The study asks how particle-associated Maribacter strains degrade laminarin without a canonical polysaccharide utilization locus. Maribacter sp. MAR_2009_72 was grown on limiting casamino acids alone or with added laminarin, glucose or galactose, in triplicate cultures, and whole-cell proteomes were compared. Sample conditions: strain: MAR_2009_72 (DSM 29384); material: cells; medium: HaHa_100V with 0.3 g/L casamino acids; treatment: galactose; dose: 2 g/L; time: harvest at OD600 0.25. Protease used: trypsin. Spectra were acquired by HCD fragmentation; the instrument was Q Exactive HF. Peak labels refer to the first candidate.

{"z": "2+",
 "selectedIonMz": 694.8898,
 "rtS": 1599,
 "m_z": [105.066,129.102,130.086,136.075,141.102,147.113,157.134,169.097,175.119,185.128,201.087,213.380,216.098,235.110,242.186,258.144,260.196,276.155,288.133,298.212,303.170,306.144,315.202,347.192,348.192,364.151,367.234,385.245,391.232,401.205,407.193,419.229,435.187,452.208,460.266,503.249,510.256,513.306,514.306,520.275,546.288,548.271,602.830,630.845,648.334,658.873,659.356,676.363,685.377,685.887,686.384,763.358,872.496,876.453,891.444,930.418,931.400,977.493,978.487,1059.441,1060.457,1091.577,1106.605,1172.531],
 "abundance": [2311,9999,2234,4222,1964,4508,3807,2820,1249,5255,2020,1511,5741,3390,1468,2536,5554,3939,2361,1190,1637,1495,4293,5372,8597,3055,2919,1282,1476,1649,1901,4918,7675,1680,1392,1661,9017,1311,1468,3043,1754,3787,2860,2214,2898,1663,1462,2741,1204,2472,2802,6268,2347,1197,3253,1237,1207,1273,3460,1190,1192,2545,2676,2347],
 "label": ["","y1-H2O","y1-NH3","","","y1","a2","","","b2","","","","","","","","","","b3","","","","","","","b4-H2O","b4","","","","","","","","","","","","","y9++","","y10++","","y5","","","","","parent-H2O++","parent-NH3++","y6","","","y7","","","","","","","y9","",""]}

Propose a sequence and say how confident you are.
- AIISLKN[Deamidated]DRETK, probability 98%